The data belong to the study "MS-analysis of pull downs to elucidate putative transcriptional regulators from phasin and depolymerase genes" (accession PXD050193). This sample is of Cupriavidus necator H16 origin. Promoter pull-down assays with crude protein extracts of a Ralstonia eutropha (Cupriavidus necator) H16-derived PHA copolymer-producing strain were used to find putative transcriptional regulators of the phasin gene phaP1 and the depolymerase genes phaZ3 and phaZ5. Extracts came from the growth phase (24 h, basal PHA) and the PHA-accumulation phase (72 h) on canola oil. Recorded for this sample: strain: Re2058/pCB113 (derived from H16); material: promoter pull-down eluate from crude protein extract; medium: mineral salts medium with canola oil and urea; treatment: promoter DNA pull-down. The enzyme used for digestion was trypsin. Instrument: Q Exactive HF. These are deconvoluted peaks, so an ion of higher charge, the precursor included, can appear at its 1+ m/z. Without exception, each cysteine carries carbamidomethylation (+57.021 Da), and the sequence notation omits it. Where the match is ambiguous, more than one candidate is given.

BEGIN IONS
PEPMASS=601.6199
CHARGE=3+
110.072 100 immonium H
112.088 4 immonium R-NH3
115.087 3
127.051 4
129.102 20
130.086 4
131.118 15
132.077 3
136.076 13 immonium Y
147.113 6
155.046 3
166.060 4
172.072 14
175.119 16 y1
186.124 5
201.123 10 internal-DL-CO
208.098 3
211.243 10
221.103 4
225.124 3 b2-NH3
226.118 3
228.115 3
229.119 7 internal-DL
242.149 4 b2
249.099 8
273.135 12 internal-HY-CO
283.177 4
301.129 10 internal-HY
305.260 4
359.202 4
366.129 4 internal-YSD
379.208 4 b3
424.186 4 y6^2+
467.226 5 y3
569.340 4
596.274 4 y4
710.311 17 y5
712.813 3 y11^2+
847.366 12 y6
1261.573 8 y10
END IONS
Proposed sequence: IQHYSDLVHNEYER (almost certain, 99%)
Molecular formula: C79H115N23O26
Calculated monoisotopic mass: 1801.8384 Da
Matched intensity: 65%
Backbone bonds with an ion: 8 of 13
Protein: Negative regulator of sigma24 activity (rseB, Q0K8M7)
Residues: 81-94
Precursor neutral mass: 1801.838 Da
Order taken from the database: I1-Q2, S5-V8, Y12-E13